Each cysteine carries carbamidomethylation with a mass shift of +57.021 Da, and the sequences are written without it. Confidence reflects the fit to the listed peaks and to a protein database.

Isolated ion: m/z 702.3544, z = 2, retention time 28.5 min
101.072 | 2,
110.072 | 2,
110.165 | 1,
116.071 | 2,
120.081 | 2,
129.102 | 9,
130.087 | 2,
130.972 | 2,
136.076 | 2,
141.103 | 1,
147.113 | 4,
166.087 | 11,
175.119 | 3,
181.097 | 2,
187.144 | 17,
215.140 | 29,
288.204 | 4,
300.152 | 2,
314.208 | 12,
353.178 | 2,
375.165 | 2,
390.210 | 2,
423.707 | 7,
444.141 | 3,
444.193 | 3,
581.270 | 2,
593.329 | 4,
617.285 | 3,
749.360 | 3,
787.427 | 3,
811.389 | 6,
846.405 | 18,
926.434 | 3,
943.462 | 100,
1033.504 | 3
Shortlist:
#1 TLVM(+15.99)PPASSNGTGR (confident)
Calculated monoisotopic mass: 1402.6875 Da | Error: +4.8 ppm | Share of listed intensity explained: 71% | Bonds covered: 7 of 13 | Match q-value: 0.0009 | Protein: DUF1565 domain-containing protein (HMPREF9195_00873, A0AA87NR68) | Protein positions: 100-113 | Measured neutral mass: 1402.694 Da
Peak labels:
175.119	y1+
187.144	a2+
215.140	b2+
314.208	b3+
390.210	y4+
423.707	y9++
749.360	y8+
846.405	y9+
926.434	y10-NH3+
943.462	y10+

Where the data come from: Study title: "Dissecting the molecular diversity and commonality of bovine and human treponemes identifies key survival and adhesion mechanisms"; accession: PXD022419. Experimental condition: material: cell pellet. enzyme=trypsin. The instrument in this experiment was Q Exactive.